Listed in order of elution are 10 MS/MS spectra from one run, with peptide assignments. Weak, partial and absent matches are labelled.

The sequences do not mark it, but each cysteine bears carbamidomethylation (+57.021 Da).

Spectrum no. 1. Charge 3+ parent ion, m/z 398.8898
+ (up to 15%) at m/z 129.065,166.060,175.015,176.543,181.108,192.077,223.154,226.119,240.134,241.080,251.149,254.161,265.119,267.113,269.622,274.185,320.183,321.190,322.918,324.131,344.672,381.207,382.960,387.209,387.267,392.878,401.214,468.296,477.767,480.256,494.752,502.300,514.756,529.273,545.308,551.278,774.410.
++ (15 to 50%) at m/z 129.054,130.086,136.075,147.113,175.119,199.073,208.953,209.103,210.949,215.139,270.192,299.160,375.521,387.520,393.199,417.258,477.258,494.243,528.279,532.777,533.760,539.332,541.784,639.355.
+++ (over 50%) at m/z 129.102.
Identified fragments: none made
Proposed peptide: unassigned

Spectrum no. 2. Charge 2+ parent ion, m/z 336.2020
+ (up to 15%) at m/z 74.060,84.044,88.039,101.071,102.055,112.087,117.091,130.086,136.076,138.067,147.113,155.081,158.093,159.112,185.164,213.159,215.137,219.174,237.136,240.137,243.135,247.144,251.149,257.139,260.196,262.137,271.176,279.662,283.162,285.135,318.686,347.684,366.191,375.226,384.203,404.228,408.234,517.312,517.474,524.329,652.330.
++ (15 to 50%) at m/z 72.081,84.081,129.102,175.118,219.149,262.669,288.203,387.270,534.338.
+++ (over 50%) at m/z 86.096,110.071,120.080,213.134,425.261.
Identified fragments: none made
Proposed peptide: unassigned

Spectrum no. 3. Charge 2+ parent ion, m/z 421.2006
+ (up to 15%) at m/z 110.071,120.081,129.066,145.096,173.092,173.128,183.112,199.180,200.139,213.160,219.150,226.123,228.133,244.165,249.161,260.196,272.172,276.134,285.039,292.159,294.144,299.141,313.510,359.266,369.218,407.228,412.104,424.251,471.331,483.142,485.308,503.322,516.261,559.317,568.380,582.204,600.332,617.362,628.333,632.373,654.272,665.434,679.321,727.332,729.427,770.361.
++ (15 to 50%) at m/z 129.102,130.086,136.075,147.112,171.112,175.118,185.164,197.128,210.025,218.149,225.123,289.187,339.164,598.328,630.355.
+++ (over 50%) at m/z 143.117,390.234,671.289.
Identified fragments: none made
Proposed peptide: none found

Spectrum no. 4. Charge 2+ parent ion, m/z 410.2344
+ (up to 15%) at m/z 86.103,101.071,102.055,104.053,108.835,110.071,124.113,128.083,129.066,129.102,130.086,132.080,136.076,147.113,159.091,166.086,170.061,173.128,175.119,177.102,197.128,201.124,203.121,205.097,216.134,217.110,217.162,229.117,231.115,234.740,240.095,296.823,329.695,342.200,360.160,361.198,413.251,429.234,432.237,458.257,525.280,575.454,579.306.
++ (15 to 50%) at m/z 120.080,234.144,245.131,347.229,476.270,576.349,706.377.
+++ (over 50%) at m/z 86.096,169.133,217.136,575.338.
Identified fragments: 86.096 Imm-L/I, 102.055 Imm-E, 104.053 Imm-M, 129.102 y1-H2O, 130.086 y1-NH3, 147.113 y1, 173.128 LS-CO internal, 201.124 LS internal, 203.121 MV-CO internal, 216.134 y2-H2O, 217.136 a2, 229.117 VE internal, 231.115 MV internal, 234.144 y2, 245.131 b2, 342.200 VEL internal, 347.229 y3, 360.160 MVE internal, 429.234 VELS internal, 458.257 y4-H2O, 476.270 y4, 575.338 y5, 706.377 y6
Proposed peptide: LMVELSK
Assignment confidence: 95%

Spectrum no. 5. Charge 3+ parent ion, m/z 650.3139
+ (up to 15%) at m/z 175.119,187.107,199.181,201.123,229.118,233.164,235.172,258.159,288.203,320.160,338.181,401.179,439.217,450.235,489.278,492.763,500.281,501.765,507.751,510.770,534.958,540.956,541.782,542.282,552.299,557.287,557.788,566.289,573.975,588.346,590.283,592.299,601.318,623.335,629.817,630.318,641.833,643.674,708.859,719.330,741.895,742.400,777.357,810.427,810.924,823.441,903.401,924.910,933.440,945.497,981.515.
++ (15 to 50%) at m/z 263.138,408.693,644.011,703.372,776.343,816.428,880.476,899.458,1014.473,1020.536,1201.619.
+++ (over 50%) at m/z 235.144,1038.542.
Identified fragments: none made
Proposed peptide: no peptide assigned

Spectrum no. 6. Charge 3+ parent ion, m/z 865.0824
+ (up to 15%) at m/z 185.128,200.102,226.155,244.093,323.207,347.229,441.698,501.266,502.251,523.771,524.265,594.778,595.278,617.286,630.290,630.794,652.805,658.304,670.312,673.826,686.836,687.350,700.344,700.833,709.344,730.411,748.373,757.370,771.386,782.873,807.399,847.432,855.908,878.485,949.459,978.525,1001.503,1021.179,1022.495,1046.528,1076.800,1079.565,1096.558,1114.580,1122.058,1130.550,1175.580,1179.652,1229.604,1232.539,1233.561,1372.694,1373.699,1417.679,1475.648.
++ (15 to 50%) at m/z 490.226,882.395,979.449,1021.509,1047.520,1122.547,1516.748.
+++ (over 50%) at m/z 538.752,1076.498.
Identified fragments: none made
Proposed peptide: not identified

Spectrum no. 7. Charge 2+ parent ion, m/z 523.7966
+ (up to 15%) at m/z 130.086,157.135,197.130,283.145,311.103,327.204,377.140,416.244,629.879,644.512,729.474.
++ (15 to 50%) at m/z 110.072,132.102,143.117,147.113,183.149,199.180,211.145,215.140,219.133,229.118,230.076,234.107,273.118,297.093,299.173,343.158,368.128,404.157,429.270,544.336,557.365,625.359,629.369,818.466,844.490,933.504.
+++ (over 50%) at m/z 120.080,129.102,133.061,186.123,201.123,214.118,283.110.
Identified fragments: none made
Proposed peptide: no confident match

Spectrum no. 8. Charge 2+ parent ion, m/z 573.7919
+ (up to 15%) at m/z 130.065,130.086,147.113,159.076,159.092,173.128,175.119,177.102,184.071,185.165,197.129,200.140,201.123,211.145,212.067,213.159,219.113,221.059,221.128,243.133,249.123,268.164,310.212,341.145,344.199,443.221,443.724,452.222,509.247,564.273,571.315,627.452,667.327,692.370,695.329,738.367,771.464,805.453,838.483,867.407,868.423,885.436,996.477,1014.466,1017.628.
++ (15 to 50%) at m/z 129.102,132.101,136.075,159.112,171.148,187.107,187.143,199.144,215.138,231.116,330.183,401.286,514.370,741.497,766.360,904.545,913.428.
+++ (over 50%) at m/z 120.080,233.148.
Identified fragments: none made
Proposed peptide: not identified

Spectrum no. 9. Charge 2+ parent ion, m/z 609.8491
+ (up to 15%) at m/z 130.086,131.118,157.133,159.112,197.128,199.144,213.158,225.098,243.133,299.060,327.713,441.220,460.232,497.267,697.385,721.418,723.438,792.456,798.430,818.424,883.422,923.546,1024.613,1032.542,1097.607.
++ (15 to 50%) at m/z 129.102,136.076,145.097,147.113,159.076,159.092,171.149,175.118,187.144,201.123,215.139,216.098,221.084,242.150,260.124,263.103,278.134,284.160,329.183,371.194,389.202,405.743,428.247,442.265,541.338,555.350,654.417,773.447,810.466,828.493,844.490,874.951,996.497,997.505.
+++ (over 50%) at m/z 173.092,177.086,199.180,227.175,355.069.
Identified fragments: none made
Proposed peptide: no peptide assigned

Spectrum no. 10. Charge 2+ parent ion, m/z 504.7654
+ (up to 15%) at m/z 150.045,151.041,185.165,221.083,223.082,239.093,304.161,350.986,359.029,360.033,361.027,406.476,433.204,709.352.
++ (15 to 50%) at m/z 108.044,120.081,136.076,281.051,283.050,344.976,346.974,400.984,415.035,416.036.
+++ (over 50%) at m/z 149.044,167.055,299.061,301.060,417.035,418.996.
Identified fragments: none made
Proposed peptide: none found

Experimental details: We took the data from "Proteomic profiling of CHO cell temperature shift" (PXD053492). Sample source (organism): Cricetulus griseus. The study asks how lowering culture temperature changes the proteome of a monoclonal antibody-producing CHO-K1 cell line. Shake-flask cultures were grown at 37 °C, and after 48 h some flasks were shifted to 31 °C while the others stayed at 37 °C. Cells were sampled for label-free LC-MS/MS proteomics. Experimental condition: strain: CHO-K1 (monoclonal antibody producing); material: cells; medium: SFM-II; treatment: temperature shift to 31 °C. Proteolysis was carried out with trypsin. Instrument: Orbitrap Eclipse (fragmentation by HCD).